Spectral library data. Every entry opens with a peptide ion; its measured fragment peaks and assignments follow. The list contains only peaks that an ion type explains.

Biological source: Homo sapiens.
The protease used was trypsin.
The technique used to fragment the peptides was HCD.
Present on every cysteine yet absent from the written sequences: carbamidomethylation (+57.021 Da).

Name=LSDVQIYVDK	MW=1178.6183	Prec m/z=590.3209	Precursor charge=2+
x=129.103 y=12 "y1-H2O"
x=130.087 y=4 "y1-NH3"
x=136.076 y=10 "imm(Y)"
x=147.114 y=17 "y1"
x=173.129 y=59 "a2"
x=183.114 y=9 "b2-H2O"
x=187.109 y=24 "internal DV-CO"
x=201.125 y=43 "b2"
x=203.068 y=3 "internal SD"
x=214.156 y=3 "internal QI-CO"
x=215.104 y=10 "internal DV"
x=228.135 y=11 "internal VQ"
x=242.151 y=5 "internal QI"
x=244.131 y=9 "y2-H2O"
x=262.141 y=44 "y2"
x=277.155 y=5 "internal IY"
x=298.142 y=38 "b3-H2O"
x=302.137 y=6 "internal SDV"
x=316.152 y=48 "b3"
x=343.163 y=24 "internal DVQ"
x=361.210 y=25 "y3"
x=378.167 y=5 "internal YVD"
x=387.227 y=25 "a4"
x=405.215 y=8 "internal QIY"
x=415.223 y=10 "b4"
x=430.195 y=14 "internal SDVQ"
x=456.247 y=21 "internal DVQI"
x=504.288 y=3 "internal VQIY"
x=524.274 y=76 "y4"
x=543.281 y=19 "b5"
x=637.360 y=44 "y5"
x=656.361 y=3 "b6"
x=747.407 y=5 "y6-H2O"
x=748.393 y=32 "y6-NH3"
x=765.418 y=63 "y6"
x=864.488 y=42 "y7"
x=979.514 y=85 "y8"
x=1048.544 y=6 "y9-H2O"
x=1066.547 y=100 "y9"
Confidence: firm

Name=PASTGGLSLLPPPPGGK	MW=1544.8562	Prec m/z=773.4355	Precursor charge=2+
x=129.102 y=2 "y1-H2O"
x=141.102 y=6 "a2"
x=169.097 y=9 "b2"
x=238.118 y=3 "b3-H2O"
x=256.129 y=7 "b3"
x=261.154 y=1 "y3"
x=329.181 y=1 "a4"
x=339.166 y=4 "b4-H2O"
x=357.177 y=2 "b4"
x=358.208 y=10 "y4"
x=453.207 y=2 "b6-H2O"
x=455.261 y=27 "y5"
x=471.220 y=2 "b6"
x=552.314 y=23 "y6"
x=556.309 y=7 "a7"
x=566.293 y=2 "b7-H2O"
x=584.304 y=5 "b7"
x=649.366 y=100 "y7"
x=653.325 y=6 "b8-H2O"
x=671.335 y=4 "b8"
x=756.421 y=3 "a9"
x=762.450 y=10 "y8"
x=764.432 y=4 "precursor-H2O 2+"
x=766.409 y=5 "b9-H2O"
x=784.419 y=7 "b9"
x=869.510 y=3 "a10"
x=875.535 y=4 "y9"
x=879.495 y=6 "b10-H2O"
x=897.503 y=10 "b10"
x=962.567 y=14 "y10"
x=994.557 y=2 "b11"
x=1075.658 y=3 "y11"
x=1091.613 y=2 "b12"
x=1132.670 y=4 "y12"
x=1189.691 y=7 "y13"
x=1290.744 y=3 "y14"
x=1377.772 y=5 "y15"
x=1448.813 y=2 "y16"
Confidence: firm